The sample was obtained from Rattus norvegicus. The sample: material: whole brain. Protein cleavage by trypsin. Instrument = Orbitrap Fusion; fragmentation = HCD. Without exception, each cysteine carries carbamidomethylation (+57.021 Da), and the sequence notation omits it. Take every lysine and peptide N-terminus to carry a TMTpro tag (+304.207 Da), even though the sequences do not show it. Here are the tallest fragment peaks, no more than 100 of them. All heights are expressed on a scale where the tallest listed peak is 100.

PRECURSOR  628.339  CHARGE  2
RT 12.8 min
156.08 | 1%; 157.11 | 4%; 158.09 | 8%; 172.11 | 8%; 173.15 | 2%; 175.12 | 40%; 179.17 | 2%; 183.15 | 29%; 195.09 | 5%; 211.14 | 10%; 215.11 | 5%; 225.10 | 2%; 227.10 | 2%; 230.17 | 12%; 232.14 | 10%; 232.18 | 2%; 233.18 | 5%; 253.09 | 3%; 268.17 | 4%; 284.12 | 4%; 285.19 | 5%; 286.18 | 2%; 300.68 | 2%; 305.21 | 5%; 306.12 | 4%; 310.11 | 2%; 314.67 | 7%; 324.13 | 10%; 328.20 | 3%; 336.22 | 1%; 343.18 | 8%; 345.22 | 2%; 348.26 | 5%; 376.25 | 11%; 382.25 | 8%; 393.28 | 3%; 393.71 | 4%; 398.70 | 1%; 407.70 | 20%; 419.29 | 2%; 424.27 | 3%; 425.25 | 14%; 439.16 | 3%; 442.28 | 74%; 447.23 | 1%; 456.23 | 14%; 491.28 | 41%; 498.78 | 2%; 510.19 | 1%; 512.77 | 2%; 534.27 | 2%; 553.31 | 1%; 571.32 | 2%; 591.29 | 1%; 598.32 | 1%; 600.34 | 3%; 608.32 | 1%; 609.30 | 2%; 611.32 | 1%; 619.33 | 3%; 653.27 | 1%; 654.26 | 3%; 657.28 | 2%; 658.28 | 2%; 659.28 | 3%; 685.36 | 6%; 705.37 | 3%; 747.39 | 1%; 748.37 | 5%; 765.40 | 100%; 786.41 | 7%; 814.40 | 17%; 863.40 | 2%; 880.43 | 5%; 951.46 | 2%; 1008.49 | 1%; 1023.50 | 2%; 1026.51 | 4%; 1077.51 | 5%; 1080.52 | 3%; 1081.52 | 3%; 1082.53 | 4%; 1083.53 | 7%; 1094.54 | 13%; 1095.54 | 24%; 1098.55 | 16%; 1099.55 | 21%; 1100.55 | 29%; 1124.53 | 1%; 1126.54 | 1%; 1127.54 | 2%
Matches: {"ADHGEPIGR": "near certain"}
Mods: only the fixed ones
Explained intensity: 70%
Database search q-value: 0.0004
Observed mass: 1254.663 Da
Annotation:
y1-H2O: 157.11
y1-NH3: 158.09
y1: 175.12
int(PI-CO): 183.15
int(HG): 195.09
int(PI): 211.14
y2-NH3: 215.11
int(DH-CO): 225.10
int(EP): 227.10
y2: 232.14
int(DH): 253.09
int(PIG): 268.17
int(GEP): 284.12
tag ion: 305.21
int(HGE-H2O): 306.12
int(DHG): 310.11
y6++: 314.67
int(HGE): 324.13
y3-NH3: 328.20
b4++: 343.18
y3: 345.22
a1: 348.26
b1: 376.25
b5-H2O++: 398.70
b5++: 407.70
y4-H2O: 424.27
y4-NH3: 425.25
int(DHGE): 439.16
y4: 442.28
b6-H2O++: 447.23
b6++: 456.23
b2: 491.28
b7++: 512.77
y5-H2O: 553.31
y5: 571.32
a3: 600.34
y6-NH3: 611.32
parent-H2O++: 619.33
b4: 685.36
y7-H2O: 747.39
y7-NH3: 748.37
y7: 765.40
a5: 786.41
b5: 814.40
y8-NH3: 863.40
y8: 880.43